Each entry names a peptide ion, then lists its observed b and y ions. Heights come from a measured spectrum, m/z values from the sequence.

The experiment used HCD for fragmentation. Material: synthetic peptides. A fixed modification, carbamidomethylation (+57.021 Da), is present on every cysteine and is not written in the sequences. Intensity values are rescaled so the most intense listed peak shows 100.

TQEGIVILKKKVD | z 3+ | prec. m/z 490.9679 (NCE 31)
942.635;7.00 [y8] 843.566;13.00 [y7] 730.482;17.00 [y6] 685.424;10.00 [y12^2] 628.330;3.00 [b6]
621.395;100.00 [y11^2] 617.398;14.00 [y5] 556.874;42.99 [y10^2] 529.262;2.00 [b5] 528.363;4.00 [y9^2]
489.303;11.00 [y4] 471.821;24.00 [y8^2] 422.287;9.00 [y7^2] 365.745;5.00 [y6^2] 361.208;7.00 [y3]
359.156;5.00 [b3] 309.203;2.00 [y5^2] 233.113;6.00 [y2] 230.114;42.99 [b2] 134.045;3.00 [y1]

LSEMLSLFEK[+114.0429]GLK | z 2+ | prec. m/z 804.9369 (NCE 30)
1495.782;3.00 [y12] 1408.750;3.00 [y11] 1279.708;13.00 [y10] 1148.667;39.99 [y9] 1035.583;100.00 [y8]
948.551;28.00 [y7] 835.467;48.00 [y6] 774.407;2.00 [b7] 704.879;4.00 [y11^2] 688.399;17.00 [y5]
661.323;4.00 [b6] 640.358;2.00 [y10^2] 574.837;3.00 [y9^2] 574.291;6.00 [b5] 559.356;14.00 [y4]
518.295;1.00 [y8^2] 461.206;26.00 [b4] 330.166;32.01 [b3] 317.218;11.00 [y3] 260.197;2.00 [y2]
201.123;13.00 [b2] 147.113;7.00 [y1]

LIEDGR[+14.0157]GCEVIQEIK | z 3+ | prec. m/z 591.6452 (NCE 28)
830.422;17.00 [y14^2] 773.880;100.00 [y13^2] 757.369;1.00 [b13^2] 729.451;2.00 [y6] 709.359;13.00 [y12^2]
651.845;15.00 [y11^2] 630.382;3.00 [y5] 517.298;2.00 [y4] 389.239;1.00 [y3] 260.197;6.00 [y2]
227.175;11.00 [b2] 147.113;3.00 [y1]

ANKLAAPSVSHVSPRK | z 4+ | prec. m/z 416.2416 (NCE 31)
996.559;7.00 [y9] 909.526;5.00 [y8] 810.458;21.00 [y7] 723.426;16.00 [y6] 618.346;9.00 [y12^2]
586.367;29.00 [y5] 582.828;18.01 [y11^2] 569.341;16.00 [b6] 547.309;100.00 [y10^2] 538.796;9.00 [b11^2]
498.783;52.00 [y9^2] 498.303;34.01 [b5] 487.299;37.01 [y4] 455.267;26.00 [y8^2] 427.266;24.00 [b4]
405.733;18.99 [y7^2] 400.267;8.00 [y3] 365.209;50.00 [y10^3] 362.217;11.00 [y6^2] 314.182;13.00 [b3]
249.655;4.00 [b5^2] 147.113;23.00 [y1]

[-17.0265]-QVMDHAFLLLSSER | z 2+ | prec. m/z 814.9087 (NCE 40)
1287.669;5.00 [y11] 1172.642;12.00 [y10] 1038.508;4.00 [b9] 1035.583;77.98 [y9] 964.546;83.98 [y8]
925.424;12.00 [b8] 817.478;48.00 [y7] 812.340;24.00 [b7] 704.394;43.99 [y6] 665.271;50.98 [b6]
594.234;100.00 [b5] 591.310;37.01 [y5] 586.825;4.00 [y10^2] 478.226;35.01 [y4] 457.175;3.00 [b4]
391.194;13.00 [y3] 342.148;9.00 [b3] 304.162;7.00 [y2] 211.108;1.00 [b2] 175.119;56.98 [y1]

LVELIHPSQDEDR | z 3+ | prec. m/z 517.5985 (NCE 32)
1096.502;2.00 [y9] 983.418;15.00 [y8] 846.359;100.00 [y7] 749.306;10.00 [y6] 719.352;14.00 [y12^2]
669.818;38.99 [y11^2] 662.274;3.00 [y5] 605.297;8.00 [y10^2] 548.755;4.00 [y9^2] 534.215;3.00 [y4]
492.212;34.01 [y8^2] 455.286;2.00 [b4] 423.683;9.00 [y7^2] 419.188;8.00 [y3] 342.202;10.00 [b3]
290.146;6.00 [y2] 213.160;22.00 [b2] 175.119;13.00 [y1]

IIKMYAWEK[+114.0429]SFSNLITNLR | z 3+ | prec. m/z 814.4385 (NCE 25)
1164.637;50.00 [y10] 1108.070;93.02 [y17^2] 1077.605;52.00 [y9] 1044.023;58.98 [y16^2] 1035.533;42.99 [b8]
978.502;54.00 [y15^2] 970.011;33.01 [b15^2] 930.537;74.02 [y8] 913.469;43.99 [b14^2] 906.491;27.00 [b7]
896.971;23.00 [y14^2] 861.452;38.99 [y13^2] 856.927;25.00 [b13^2] 843.505;41.99 [y7] 799.905;17.00 [b12^2]
768.412;18.99 [y12^2] 756.389;28.00 [b11^2] 729.462;15.00 [y6] 720.411;28.00 [b6] 703.891;18.01 [y11^2]
649.374;18.99 [b5] 639.339;17.00 [b9^2] 616.378;100.00 [y5] 503.294;79.98 [y4] 486.311;24.00 [b4]
402.246;18.01 [y3] 355.270;17.00 [b3] 288.203;17.00 [y2] 227.175;37.01 [b2] 175.119;25.00 [y1]

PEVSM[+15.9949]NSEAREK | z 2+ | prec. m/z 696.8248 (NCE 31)
1295.590;9.19 [y11] 1166.547;34.69 [y10] 1117.494;3.06 [b10] 1067.479;46.95 [y9] 980.447;12.24 [y8]
833.411;29.59 [y7] 719.368;16.32 [y6] 674.281;2.04 [b6] 648.298;17.35 [y11^2] 632.336;10.21 [y5]
623.772;9.19 [b11^2] 583.777;31.64 [y10^2] 560.238;3.06 [b5] 559.251;5.10 [b10^2] 534.243;11.22 [y9^2]
503.294;15.31 [y4] 432.257;6.12 [y3] 413.203;8.16 [b4] 326.171;34.69 [b3] 276.155;3.06 [y2]
227.103;100.00 [b2] 147.113;5.10 [y1]

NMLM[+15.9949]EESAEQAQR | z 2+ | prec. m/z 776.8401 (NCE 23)
1378.561;7.00 [b12] 1307.590;31.01 [y11] 1250.503;9.00 [b11] 1194.505;89.99 [y10] 1179.466;12.00 [b10]
1051.407;11.00 [b9] 1047.470;68.02 [y9] 922.365;7.00 [b8] 918.428;43.99 [y8] 851.327;8.00 [b7]
789.385;68.02 [y7] 764.295;25.00 [b6] 719.819;13.00 [y12^2] 702.353;30.00 [y6] 654.298;100.00 [y11^2]
635.253;17.00 [b5] 631.316;34.01 [y5] 597.756;23.00 [y10^2] 506.210;37.01 [b4] 502.273;31.01 [y4]
374.215;30.00 [y3] 359.175;58.98 [b3] 303.178;23.00 [y2] 246.091;49.00 [b2] 175.119;18.99 [y1]

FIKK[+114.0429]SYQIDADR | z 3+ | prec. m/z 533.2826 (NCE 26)
1209.586;1.00 [y9] 1009.547;9.00 [b7] 967.448;3.00 [y8] 881.488;10.00 [b6] 880.416;4.00 [y7]
725.886;16.00 [y11^2] 717.353;37.01 [y6] 712.364;3.00 [b11^2] 669.344;100.00 [y10^2] 631.393;2.00 [b4]
619.332;5.00 [b9^2] 605.297;10.00 [y9^2] 589.294;93.99 [y5] 561.819;18.01 [b8^2] 505.277;36.01 [b7^2]
476.210;85.99 [y4] 441.248;11.00 [b6^2] 440.712;5.00 [y7^2] 361.183;20.00 [y3] 359.716;1.00 [b5^2]
359.180;6.00 [y6^2] 295.151;5.00 [y5^2] 290.146;3.00 [y2] 261.160;18.01 [b2] 175.119;9.00 [y1]